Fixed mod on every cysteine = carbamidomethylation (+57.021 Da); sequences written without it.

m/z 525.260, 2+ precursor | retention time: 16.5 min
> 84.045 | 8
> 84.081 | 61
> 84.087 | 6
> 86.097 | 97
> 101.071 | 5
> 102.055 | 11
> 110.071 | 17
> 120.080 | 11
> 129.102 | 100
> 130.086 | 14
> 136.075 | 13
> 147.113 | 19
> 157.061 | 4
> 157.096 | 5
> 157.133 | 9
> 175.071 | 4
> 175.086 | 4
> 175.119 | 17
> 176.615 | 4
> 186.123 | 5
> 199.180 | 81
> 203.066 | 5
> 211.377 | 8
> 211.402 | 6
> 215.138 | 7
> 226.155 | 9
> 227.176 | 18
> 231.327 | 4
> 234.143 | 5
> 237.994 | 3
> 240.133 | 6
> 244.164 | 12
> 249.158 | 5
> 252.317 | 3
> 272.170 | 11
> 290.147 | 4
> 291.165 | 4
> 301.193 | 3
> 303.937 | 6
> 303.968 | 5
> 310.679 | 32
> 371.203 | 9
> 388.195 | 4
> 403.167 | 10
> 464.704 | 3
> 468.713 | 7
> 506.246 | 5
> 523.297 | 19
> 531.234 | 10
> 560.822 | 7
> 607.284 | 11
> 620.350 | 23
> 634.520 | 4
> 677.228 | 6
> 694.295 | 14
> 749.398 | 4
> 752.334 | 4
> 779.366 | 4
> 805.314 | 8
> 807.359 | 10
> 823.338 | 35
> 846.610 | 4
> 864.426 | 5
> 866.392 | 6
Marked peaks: y1 +K 147.11, y2 +S 234.14, y3 +H 371.20, y4 +C 531.23, y5 +Y 694.30, y6 +E 823.34, y7^2+ +I 468.71, b2 +LI 227.18, y1-H2O 129.10, y1-NH3 130.09, y6-H2O^2+ 403.17, a2 199.18, immonium E-H2O 84.05, immonium K-NH3 84.08, immonium L/I 86.10, immonium E 102.06, immonium H 110.07, immonium Y 136.08
Leading candidate: LIEYCHSK
Estimated confidence: 99%
PTMs: only the fixed ones; Molecular formula: C46H72N12O14S; Bond coverage: 7 of 7; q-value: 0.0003; Protein match: Aldo-keto reductase family 1 member B1 (Akr1b1, P45376); Protein positions: 196-203; Order not shown by the fragments: none

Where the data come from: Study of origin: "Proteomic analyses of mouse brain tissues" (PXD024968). Source organism: Mus musculus. Digested with trypsin. The spectra come from Q Exactive HF, and fragmentation was by HCD.